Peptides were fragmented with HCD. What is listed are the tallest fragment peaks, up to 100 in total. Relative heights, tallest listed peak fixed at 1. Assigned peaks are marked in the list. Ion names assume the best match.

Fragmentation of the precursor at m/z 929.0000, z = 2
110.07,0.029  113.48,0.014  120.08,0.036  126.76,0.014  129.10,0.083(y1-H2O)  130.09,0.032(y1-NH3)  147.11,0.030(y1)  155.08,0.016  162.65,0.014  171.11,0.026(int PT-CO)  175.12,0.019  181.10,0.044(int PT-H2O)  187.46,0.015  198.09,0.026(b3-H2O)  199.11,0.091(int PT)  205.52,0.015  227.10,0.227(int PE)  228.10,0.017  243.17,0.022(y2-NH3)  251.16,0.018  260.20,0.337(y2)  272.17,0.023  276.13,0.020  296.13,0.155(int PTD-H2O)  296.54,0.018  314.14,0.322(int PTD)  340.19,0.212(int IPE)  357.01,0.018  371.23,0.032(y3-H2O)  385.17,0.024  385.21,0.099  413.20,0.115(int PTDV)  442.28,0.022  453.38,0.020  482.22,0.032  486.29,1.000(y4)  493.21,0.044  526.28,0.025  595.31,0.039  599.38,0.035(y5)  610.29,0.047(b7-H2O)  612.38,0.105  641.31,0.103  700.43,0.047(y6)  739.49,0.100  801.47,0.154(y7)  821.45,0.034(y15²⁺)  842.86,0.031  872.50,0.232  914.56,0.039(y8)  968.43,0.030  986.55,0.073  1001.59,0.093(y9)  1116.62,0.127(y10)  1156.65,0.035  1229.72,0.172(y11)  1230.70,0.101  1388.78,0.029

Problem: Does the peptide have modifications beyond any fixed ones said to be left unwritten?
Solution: None.

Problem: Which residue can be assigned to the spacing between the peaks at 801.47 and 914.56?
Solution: The spacing comes out at 113.09. That corresponds to leucine or isoleucine (L/I), residue mass 113.08.

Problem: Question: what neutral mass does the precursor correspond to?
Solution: By the relation M = (m/z − 1.00728) × 2, M is 1855.985 Da.

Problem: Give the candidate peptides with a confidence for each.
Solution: GSAPTDVLDSLTTIPELK (near certain, 99%)

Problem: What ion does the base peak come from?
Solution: m/z 486.29 is y4: the last 4 residues (PELK), charge 1+.